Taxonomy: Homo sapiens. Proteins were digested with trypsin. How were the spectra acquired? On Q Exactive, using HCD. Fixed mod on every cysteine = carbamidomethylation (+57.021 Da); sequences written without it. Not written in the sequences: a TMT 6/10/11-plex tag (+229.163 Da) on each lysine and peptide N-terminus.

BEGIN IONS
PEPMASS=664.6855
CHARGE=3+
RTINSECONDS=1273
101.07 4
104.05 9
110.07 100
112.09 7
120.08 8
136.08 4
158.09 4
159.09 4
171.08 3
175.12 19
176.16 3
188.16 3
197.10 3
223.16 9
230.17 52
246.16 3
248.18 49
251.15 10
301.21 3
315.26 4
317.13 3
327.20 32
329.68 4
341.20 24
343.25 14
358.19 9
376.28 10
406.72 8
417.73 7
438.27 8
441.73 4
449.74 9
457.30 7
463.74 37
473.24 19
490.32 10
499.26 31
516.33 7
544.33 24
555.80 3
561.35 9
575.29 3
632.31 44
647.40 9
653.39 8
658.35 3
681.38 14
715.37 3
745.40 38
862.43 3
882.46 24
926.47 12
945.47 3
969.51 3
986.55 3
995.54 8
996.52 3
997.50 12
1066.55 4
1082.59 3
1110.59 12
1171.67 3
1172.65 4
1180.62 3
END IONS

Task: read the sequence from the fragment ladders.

The precursor ion (m/z 664.6855, charge 3+) has a neutral mass of 1991.035 Da.

y ladder, read from the C-terminal end, beginning with water plus a proton (19.018):
y1 175.12: +156.10 = R
y(n) 575.29: +400.17 = an unread stretch
y(n) 632.31: +57.02 = G
y(n) 745.40: +113.09 = L/I
y(n) 882.46: +137.06 = H
y(n) 995.54: +113.08 = L/I
y(n) 1180.62: +185.08 = a gap that could be A + N, or G + Q
Remaining mass between the last y ion and MH+: 811.42 = an unread stretch

Take a proton (1.007) as the start and read the b series from the N-terminus:
b1 343.25: +342.24 = L/I with the terminal +229.16
b2 457.30: +114.05 = N
b3 544.33: +87.03 = S
b4 681.38: +137.05 = H
b6 926.47: +245.09 = a gap that could be M + N
b7 997.50: +71.03 = A
b8 1110.59: +113.09 = L/I

From b 681.38, y 1180.62 and the neutral mass: 131.05 = M
From b 926.47, y 1180.62 and the neutral mass: 114.04 = N

Partial sequence: LNSHMNALHLG<gap 400.17>R. Any L could be I.

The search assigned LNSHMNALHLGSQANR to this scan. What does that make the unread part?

SQAN accounts for the 400.17 gap (calc. 400.171).
Whole peptide: calculated 1991.032 Da, measured 1991.035.

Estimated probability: 0.99
Ion assignments: [(101.07, "immonium Q"), (104.05, "immonium M"), (110.07, "immonium H"), (112.09, "immonium R-NH3"), (158.09, "y1-NH3"), (175.12, "y1"), (223.16, "internal LH-CO"), (230.17, "intact tag"), (251.15, "internal LH"), (315.26, "a1"), (317.13, "internal MNA"), (341.20, "b4²⁺"), (343.25, "b1"), (406.72, "b5²⁺"), (441.73, "y8²⁺"), (457.30, "b2"), (463.74, "b6²⁺"), (499.26, "b7²⁺"), (516.33, "a3"), (544.33, "b3"), (555.80, "b8²⁺"), (575.29, "y5"), (632.31, "y6"), (653.39, "a4"), (681.38, "b4"), (745.40, "y7"), (882.46, "y8"), (926.47, "b6"), (969.51, "a7"), (995.54, "y9"), (996.52, "p²⁺"), (997.50, "b7"), (1110.59, "b8"), (1180.62, "y11")]